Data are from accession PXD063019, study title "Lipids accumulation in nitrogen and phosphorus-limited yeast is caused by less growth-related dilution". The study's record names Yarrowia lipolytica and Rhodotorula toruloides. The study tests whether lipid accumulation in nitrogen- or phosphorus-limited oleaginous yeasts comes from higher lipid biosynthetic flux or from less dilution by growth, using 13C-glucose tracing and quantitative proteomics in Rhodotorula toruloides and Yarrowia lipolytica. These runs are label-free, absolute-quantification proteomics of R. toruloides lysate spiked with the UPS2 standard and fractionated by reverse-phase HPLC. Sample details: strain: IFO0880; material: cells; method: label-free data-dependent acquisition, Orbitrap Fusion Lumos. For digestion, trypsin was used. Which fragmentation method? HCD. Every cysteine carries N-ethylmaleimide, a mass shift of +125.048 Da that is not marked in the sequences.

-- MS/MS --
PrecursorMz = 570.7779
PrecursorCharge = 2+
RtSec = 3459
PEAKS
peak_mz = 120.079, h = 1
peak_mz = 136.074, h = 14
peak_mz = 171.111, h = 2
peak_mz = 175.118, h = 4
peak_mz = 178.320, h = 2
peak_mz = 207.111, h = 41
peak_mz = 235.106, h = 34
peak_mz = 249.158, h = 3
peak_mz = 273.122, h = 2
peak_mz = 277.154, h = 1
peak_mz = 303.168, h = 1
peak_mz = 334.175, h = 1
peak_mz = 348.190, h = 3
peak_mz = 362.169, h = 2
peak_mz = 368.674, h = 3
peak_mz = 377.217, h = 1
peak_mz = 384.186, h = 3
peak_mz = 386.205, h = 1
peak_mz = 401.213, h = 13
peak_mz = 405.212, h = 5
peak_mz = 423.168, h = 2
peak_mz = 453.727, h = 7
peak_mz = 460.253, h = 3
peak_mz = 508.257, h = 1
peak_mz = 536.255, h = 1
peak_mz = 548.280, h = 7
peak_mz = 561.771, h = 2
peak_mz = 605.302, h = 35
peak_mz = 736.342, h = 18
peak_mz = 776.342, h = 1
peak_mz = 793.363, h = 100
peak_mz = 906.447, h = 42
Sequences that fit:
#1 AYIGMGFPER 99%
Mods: none; Elemental formula: C52H77N13O14S; Share of listed intensity explained: 96%
Identified fragments: y(1) (175.118), y(3) (401.213), y(4) (548.280), y(5) (605.302), y(6) (736.342), y(6)^2 (368.674), y(7) (793.363), y(8) (906.447), y(8)^2 (453.727), b(2) (235.106), b(3) (348.190), b(4) (405.212), b(5) (536.255), y(3)-NH3 (384.186), y(7)-NH3 (776.342), a(2) (207.111), a(4) (377.217), a(5) (508.257), precursor-H2O^2 (561.771), int(IG) (171.111), int(YI-CO) (249.158), int(YI) (277.154), int(YIG) (334.175), imm. F (120.079), imm. Y (136.074)